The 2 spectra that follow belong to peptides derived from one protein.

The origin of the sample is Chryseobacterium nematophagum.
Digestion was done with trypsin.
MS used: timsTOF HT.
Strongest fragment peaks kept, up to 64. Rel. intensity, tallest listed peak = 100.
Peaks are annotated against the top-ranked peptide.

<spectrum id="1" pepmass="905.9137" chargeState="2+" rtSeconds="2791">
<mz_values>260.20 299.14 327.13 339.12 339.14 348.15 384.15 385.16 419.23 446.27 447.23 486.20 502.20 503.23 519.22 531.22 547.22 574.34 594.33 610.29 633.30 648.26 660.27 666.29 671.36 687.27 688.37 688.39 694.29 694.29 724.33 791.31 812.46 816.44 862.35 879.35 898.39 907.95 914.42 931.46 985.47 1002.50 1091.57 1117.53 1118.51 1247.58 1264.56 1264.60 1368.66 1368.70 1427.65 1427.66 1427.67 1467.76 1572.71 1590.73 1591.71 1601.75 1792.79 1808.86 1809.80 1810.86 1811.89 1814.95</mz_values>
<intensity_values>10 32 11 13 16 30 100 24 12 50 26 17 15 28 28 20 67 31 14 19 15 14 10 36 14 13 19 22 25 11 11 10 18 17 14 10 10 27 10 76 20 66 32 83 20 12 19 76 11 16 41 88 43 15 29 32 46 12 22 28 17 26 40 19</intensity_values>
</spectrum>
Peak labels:
* 260.20 = y(2) +LK
* 446.27 = y(3) +W
* 574.34 = y(4) +Q
* 688.37 = y(5) +N
* 816.44 = y(6) +Q
* 931.46 = y(7) +D
* 1002.50 = y(8) +A
* 1117.53 = y(9) +D
* 1264.60 = y(10) +F
* 1427.66 = y(11) +Y
* 1590.73 = y(12) +Y
* 384.15 = b(3) +GYY
* 547.22 = b(4) +Y
* 694.29 = b(5) +F
* 671.36 = y(5)-NH3
* 985.47 = y(8)-NH3
* 1247.58 = y(10)-NH3
* 1572.71 = y(12)-H2O
* 791.31 = b(6)-H2O
* 862.35 = b(7)-H2O
* 519.22 = a(4)
* 666.29 = a(5)
* 299.14 = YY-CO internal
* 327.13 = YY internal
* 486.20 = DQNQ internal
Peptide candidates: {"GYYYFDADQNQWLK": "firm"}

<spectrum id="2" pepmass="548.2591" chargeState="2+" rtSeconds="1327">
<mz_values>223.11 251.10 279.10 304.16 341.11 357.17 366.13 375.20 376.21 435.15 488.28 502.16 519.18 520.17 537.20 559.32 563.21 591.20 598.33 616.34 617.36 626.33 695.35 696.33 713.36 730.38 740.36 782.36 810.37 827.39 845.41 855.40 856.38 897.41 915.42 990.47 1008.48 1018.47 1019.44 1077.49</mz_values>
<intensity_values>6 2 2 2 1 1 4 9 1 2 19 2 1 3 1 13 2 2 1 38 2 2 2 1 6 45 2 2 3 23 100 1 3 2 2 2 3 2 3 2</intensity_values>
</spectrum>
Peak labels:
* 304.16 = y(2) +ER
* 375.20 = y(3) +A
* 488.28 = y(4) +L
* 559.32 = y(5) +A
* 616.34 = y(6) +G
* 730.38 = y(7) +N
* 845.41 = y(8) +D
* 1008.48 = y(9) +Y
* 251.10 = b(2) +SY
* 366.13 = b(3) +D
* 537.20 = b(5) +NG
* 598.33 = y(6)-H2O
* 713.36 = y(7)-NH3
* 990.47 = y(9)-H2O
* 519.18 = b(5)-H2O
* 520.17 = b(5)-NH3
* 591.20 = b(6)-NH3
* 223.11 = a(2)
* 279.10 = YD internal
Peptide candidates: {"SYDNGALAER": "firm"}

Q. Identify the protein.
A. Uncharacterized protein (D1632_12220, A0A3M7L6N7).

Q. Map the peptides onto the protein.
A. GYYYFDADQNQWLK (96-109), SYDNGALAER (568-577).

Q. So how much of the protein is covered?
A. 24 of 621 residues covered (4%).